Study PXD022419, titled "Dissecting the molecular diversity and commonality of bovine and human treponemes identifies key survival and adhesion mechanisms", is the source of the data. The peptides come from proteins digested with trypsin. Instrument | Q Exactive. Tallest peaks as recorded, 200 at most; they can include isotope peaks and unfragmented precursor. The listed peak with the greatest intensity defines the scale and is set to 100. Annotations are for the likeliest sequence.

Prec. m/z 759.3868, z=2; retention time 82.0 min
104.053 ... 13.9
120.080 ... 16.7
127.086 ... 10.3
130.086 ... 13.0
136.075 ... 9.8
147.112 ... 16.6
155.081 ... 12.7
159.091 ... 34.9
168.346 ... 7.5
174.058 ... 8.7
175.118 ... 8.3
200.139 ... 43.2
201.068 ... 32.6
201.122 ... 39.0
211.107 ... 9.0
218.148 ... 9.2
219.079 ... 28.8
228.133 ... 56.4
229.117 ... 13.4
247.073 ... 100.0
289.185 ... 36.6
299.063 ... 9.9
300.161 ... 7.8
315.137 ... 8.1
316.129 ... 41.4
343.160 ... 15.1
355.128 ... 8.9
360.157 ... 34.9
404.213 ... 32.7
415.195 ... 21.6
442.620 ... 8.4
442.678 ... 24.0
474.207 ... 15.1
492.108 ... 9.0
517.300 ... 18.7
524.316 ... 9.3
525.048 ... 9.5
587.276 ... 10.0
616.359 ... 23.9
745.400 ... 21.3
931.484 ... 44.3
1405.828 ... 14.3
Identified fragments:
mz,ion
147.112,y1
218.148,y2
289.185,y3
404.213,y4
517.300,y5
616.359,y6
745.400,y7
931.484,y8
247.073,b2
360.157,b3
474.207,b4
587.276,b5
130.086,y1-NH3
200.139,y2-H2O
201.122,y2-NH3
219.079,a2
228.133,int IN
229.117,int DI
316.129,int WE
343.160,int DIN
415.195,int WEV
104.053,Imm-M
159.091,Imm-W
Putative peptide: MDINIWEVIDAAK
Chance of being right: 99%
Modified residues: none
Theoretical neutral mass: 1516.7596 Da
Mass error: -0.3 ppm
Cleavages seen: 11 of 12
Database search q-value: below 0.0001
Order taken from the database: M1-D2